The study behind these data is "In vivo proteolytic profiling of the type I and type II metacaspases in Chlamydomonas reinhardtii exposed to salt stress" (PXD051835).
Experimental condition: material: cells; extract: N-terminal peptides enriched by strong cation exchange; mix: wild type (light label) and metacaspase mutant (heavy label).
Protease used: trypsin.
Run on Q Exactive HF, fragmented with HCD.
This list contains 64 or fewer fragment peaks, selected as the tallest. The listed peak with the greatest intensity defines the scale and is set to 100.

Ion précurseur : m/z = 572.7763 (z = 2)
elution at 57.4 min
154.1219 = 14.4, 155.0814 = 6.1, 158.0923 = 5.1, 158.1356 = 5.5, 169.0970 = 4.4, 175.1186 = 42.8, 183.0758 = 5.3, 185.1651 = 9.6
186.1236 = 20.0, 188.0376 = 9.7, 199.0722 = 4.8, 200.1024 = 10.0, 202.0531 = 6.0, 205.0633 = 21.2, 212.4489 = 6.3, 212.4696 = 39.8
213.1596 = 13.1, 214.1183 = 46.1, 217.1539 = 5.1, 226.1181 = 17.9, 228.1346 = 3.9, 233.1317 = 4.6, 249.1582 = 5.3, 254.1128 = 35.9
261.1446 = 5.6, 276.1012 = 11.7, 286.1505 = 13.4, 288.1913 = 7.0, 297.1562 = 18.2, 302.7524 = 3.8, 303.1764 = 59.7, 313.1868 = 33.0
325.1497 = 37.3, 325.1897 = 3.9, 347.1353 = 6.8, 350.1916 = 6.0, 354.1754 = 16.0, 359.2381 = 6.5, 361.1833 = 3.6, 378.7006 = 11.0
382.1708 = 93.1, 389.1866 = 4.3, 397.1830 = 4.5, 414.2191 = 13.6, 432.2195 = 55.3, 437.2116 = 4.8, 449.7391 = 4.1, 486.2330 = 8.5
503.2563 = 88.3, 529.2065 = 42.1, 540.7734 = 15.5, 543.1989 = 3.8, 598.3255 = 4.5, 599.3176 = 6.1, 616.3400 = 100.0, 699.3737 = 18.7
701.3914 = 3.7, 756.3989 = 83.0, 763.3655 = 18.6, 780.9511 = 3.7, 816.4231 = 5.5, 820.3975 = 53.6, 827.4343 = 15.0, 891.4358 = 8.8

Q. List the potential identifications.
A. [-17.0265]-QAAAGM[+15.9949]LAEQR (99%)

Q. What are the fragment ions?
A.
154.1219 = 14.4 ?, 155.0814 = 6.1 a2, 158.0923 = 5.1 y1-NH3, 158.1356 = 5.5 ?, 169.0970 = 4.4 ?, 175.1186 = 42.8 y1, 183.0758 = 5.3 b2, 185.1651 = 9.6 ?
186.1236 = 20.0 ?, 188.0376 = 9.7 ?, 199.0722 = 4.8 ?, 200.1024 = 10.0 int AAG, 202.0531 = 6.0 ?, 205.0633 = 21.2 int GM[+15.9949], 212.4489 = 6.3 ?, 212.4696 = 39.8 ?
213.1596 = 13.1 ?, 214.1183 = 46.1 int AAA, 217.1539 = 5.1 ?, 226.1181 = 17.9 a3, 228.1346 = 3.9 ?, 233.1317 = 4.6 ?, 249.1582 = 5.3 ?, 254.1128 = 35.9 b3
261.1446 = 5.6 ?, 276.1012 = 11.7 int AGM[+15.9949], 286.1505 = 13.4 y2-NH3, 288.1913 = 7.0 ?, 297.1562 = 18.2 a4, 302.7524 = 3.8 ?, 303.1764 = 59.7 y2, 313.1868 = 33.0 ?
325.1497 = 37.3 b4, 325.1897 = 3.9 ?, 347.1353 = 6.8 int AAGM[+15.9949], 350.1916 = 6.0 ?, 354.1754 = 16.0 a5, 359.2381 = 6.5 ?, 361.1833 = 3.6 ?, 378.7006 = 11.0 ?
382.1708 = 93.1 b5, 389.1866 = 4.3 int AGM[+15.9949]L, 397.1830 = 4.5 ?, 414.2191 = 13.6 ?, 432.2195 = 55.3 y3, 437.2116 = 4.8 y8-H2O++, 449.7391 = 4.1 ?, 486.2330 = 8.5 y4-NH3
503.2563 = 88.3 y4, 529.2065 = 42.1 b6, 540.7734 = 15.5 precursor-CH4SO++, 543.1989 = 3.8 ?, 598.3255 = 4.5 y5-H2O, 599.3176 = 6.1 y5-NH3, 616.3400 = 100.0 y5, 699.3737 = 18.7 y6-CH4SO
701.3914 = 3.7 ?, 756.3989 = 83.0 y7-CH4SO, 763.3655 = 18.6 ?, 780.9511 = 3.7 ?, 816.4231 = 5.5 ?, 820.3975 = 53.6 y7, 827.4343 = 15.0 y8-CH4SO, 891.4358 = 8.8 y8

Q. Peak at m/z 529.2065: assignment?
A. m/z 529.2065, ion b6, the first 6 residues (QAAAGM), charge 1+.

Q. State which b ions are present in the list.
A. b2, b3, b4, b5 and b6.

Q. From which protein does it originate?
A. Uncharacterized protein (CHLRE_02g103400v5, A0A2K3E2H0), residues 1097 to 1107.

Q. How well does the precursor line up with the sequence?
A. The expected m/z is 572.7744, making the error +3.3 ppm.